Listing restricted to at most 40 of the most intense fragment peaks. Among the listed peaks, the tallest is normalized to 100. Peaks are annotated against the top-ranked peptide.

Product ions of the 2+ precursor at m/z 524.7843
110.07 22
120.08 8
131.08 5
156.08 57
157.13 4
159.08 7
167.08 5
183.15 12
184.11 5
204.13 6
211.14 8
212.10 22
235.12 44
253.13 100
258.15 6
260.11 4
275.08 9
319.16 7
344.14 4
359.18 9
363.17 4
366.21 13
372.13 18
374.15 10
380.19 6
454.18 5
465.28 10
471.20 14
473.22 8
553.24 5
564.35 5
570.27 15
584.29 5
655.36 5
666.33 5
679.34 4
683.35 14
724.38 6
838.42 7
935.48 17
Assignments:
156.08 y1
253.13 y2
366.21 y3
465.28 y4
564.35 y5
724.38 y6
838.42 y7
935.48 y8
211.14 b2
584.29 b5
683.35 b6
235.12 y2-H2O
666.33 b6-NH3
183.15 a2
655.36 a6
184.11 int(PN-CO)
212.10 int(PN)
260.11 int(C(+57.02)V)
275.08 int(NC(+57.02))
359.18 int(C(+57.02)VV)
372.13 int(PNC(+57.02))
374.15 int(NC(+57.02)V)
471.20 int(PNC(+57.02)V)
473.22 int(NC(+57.02)VV)
570.27 int(PNC(+57.02)VV)
110.07 immonium H
Peptide matches:
1) LPNC(+57.02)VVLPH (99%)
Theoretical neutral mass: 1047.5535 Da
Mass error: +0.5 ppm
Bonds covered: 8 of 8
Precursor neutral mass: 1047.554 Da
Peptide ends: one end was not made by the enzyme
Order not shown by the fragments: none

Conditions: The study's record names Spodoptera frugiperda and Trichoplusia ni. Conditions of this sample: strain: Sf21; material: cells; extract: tryptic peptides, high pH reversed-phase prefractionated; method: MaxQuant Andromeda peak list, HCD FTMS. The digesting enzyme was trypsin. Note that fragments of known charge are reported as if singly charged.